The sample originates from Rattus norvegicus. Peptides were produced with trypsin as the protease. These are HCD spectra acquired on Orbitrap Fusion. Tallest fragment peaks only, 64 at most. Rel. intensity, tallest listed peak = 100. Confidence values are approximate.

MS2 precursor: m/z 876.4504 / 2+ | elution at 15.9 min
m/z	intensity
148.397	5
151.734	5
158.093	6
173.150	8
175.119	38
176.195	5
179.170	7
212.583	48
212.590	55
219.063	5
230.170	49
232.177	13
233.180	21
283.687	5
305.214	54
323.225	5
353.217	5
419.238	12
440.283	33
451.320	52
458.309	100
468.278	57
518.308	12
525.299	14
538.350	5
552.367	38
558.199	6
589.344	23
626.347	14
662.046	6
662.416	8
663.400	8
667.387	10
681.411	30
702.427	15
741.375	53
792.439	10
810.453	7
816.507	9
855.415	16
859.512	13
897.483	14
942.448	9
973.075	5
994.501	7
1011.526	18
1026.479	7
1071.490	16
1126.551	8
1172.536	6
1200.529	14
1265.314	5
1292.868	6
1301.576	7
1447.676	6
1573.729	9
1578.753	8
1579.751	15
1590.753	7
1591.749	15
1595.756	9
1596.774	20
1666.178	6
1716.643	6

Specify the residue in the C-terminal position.
Lysine [K].

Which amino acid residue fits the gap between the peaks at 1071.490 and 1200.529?
That is a gap of 129.039, so it matches glutamate (E) (residue mass 129.043).

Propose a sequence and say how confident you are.
[TMTpro]-YGTDNSEETK[TMTpro] (confident, 99%)

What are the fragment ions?
451.320,y1
552.367,y2
681.411,y3
810.453,y4
897.483,y5
1011.526,y6
1126.551,y7
468.278,b1
525.299,b2
626.347,b3
741.375,b4
855.415,b5
942.448,b6
1071.490,b7
1200.529,b8
1301.576,b9
663.400,y3-H2O
792.439,y4-H2O
994.501,y6-NH3
440.283,a1
1172.536,a8
305.214,tag ion

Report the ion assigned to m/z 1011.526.
m/z 1011.526 represents y6, namely the last 6 residues (NSEETK), charge 1+.

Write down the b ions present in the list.
b1, b2, b3, b4, b5, b6, b7, b8 and b9.

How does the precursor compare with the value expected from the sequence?
Against the calculated m/z of 876.4508, the error is -0.5 ppm.

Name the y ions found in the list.
y1, y2, y3, y4, y5, y6 and y7.